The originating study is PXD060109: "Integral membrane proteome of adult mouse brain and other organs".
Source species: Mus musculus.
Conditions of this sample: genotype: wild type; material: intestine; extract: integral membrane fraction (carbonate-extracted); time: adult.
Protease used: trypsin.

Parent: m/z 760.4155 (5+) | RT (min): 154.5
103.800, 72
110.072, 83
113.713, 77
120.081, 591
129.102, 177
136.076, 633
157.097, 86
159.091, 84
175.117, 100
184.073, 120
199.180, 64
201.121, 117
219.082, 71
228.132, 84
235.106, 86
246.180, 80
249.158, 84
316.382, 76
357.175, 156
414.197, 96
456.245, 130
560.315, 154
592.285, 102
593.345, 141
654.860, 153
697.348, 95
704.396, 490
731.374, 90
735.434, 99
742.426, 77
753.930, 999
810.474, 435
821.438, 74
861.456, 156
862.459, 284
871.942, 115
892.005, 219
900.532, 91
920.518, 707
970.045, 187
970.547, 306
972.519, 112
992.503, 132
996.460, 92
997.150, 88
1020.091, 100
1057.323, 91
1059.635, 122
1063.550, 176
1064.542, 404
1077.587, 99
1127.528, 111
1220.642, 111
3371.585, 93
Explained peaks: 110.072 (imm. H), 120.081 (imm. F), 129.102 (int. VG-CO), 136.076 (imm. Y), 157.097 (int. VG), 175.117 (y1), 201.121 (int. SI), 235.106 (b2), 593.345 (y5), 654.860 (y11 2+), 704.396 (y12 2+), 753.930 (y13 2+), 810.474 (y14 2+), 871.942 (b16-H2O 2+), 892.005 (y15 2+), 920.518 (y16 2+), 970.045 (y17 2+), 970.547 (y17 2+ isotope), 996.460 (b9-H2O), 1063.550 (b10-CH4SO), 1127.528 (b10)
Likeliest peptide: FSM[+15.9949]GFIDSIIAKYVATVVGYLVVSRPFLDLAHPR (0.90)
Chemical formula: C179H277N43O46S | Precursor mass error: +0.9 ppm | Cleavages seen: 11 of 33 | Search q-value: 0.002 | Protein's organism: Mus musculus | Observed mass: 3797.041 Da